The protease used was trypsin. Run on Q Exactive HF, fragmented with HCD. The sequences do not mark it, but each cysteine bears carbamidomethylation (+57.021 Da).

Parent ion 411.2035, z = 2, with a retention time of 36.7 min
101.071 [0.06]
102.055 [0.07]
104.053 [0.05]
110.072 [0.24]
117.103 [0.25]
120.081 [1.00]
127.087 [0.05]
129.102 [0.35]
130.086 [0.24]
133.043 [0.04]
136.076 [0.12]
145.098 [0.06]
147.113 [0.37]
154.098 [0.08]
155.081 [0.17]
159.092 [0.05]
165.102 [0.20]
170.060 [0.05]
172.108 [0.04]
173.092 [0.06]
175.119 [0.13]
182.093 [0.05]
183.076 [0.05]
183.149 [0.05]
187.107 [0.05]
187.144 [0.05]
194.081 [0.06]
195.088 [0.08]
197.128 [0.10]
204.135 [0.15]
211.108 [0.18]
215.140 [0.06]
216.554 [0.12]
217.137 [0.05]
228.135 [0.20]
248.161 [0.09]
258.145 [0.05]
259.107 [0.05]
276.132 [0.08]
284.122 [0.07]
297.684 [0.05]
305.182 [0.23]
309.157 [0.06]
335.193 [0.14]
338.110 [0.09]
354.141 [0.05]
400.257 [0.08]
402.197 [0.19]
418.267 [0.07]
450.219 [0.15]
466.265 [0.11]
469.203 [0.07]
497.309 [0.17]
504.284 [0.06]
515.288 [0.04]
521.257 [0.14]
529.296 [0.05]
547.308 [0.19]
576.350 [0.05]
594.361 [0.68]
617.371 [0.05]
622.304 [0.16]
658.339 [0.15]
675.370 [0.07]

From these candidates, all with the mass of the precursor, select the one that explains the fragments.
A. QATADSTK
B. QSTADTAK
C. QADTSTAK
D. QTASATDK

(A)
A count of matched b and y ions gives 6 for A, 1 for B, 2 for C and 2 for D.

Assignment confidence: high
Peaks accounted for: {"a1": 101.071, "y1-H2O": 129.102, "y1-NH3": 130.086, "y1": 147.113, "a2": 172.108, "b2-H2O": 182.093, "b2-NH3": 183.076, "y2": 248.161, "b3-NH3": 284.122, "y3": 335.193, "p-H2O++": 402.197, "y4": 450.219, "b5-H2O": 469.203, "y5": 521.257, "y6": 622.304}
Probably co-isolated: FQEITGK (2+), giving y2 204.135, b2 276.132, y3 305.182, y4 418.267, y5 547.308, y6 675.370